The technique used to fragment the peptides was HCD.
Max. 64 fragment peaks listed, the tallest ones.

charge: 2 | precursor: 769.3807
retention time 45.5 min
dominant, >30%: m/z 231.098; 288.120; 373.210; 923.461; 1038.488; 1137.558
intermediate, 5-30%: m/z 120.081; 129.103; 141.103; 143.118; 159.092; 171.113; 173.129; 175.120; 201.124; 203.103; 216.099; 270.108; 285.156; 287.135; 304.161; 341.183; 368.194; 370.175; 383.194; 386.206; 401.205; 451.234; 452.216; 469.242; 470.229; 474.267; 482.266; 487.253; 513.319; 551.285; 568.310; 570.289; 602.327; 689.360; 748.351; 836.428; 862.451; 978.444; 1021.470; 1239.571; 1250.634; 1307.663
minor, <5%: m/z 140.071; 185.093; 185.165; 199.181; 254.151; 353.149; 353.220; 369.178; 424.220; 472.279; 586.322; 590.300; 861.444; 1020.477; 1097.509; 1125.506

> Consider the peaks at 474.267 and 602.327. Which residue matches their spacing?
The residue matching the gap of 128.060 is glutamine (Q), residue mass 128.059.

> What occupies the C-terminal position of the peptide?
Arginine, i.e. R.

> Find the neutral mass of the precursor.
The expression (m/z − 1.00728) × 2 evaluates to 1536.747 Da.

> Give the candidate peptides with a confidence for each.
TEGLVDSFSQGLER, 99%

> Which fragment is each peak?
120.08: imm. F, 143.12: int. GL-CO, 171.11: int. GL, 175.12: y1, 203.10: a2, 216.10: int. SQ, 231.10: b2, 270.11: b3-H2O, 287.14: y2-NH3, 288.12: b3, 304.16: y2, 373.21: a4, 383.19: b4-H2O, 386.21: int. SQGL, 401.21: b4, 474.27: y4, 482.27: b5-H2O, 602.33: y5, 689.36: y6, 836.43: y7, 923.46: y8, 1020.48: y9-H2O, 1021.47: y9-NH3, 1038.49: y9, 1137.56: y10, 1250.63: y11, 1307.66: y12

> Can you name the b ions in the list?
b2, b3 and b4.

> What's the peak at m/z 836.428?
m/z: 836.428 | Ion: y7 | Description: the last 7 residues (FSQGLER), charge 1+